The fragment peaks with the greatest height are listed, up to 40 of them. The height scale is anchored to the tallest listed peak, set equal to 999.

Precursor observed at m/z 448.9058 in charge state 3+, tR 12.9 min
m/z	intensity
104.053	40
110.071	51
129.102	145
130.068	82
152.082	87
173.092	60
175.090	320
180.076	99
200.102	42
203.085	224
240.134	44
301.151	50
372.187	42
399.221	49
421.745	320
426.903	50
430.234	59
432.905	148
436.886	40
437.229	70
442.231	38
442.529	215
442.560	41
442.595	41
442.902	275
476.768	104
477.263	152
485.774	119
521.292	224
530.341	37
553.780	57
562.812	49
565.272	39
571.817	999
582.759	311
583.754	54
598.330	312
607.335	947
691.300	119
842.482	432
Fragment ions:
  530.341 y4
  842.482 y7 +PSQ
  421.745 y7++
  485.774 y8++ +Q
  521.292 y9++ +A
  571.817 y10++ +T
  607.335 y11++ +A
  203.085 b2 +MA
  129.102 y1-H2O
  476.768 y8-H2O++
  477.263 y8-NH3++
  562.812 y10-H2O++
  598.330 y11-H2O++
  175.090 a2
  442.902 p-H2O+++
  173.092 internal AT
  200.102 internal AQ
  301.151 internal TAQ
  372.187 internal ATAQ
  104.053 imm M
Candidates, best first:
1. MATAQPSQVRQK (prob. 0.99)
Theoretical neutral mass: 1343.6980 Da

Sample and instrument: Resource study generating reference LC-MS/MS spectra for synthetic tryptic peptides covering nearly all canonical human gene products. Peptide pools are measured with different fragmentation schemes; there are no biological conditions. Experimental condition: run type: standard. Fragmentation mode: HCD. These are synthetic peptides, not a digest.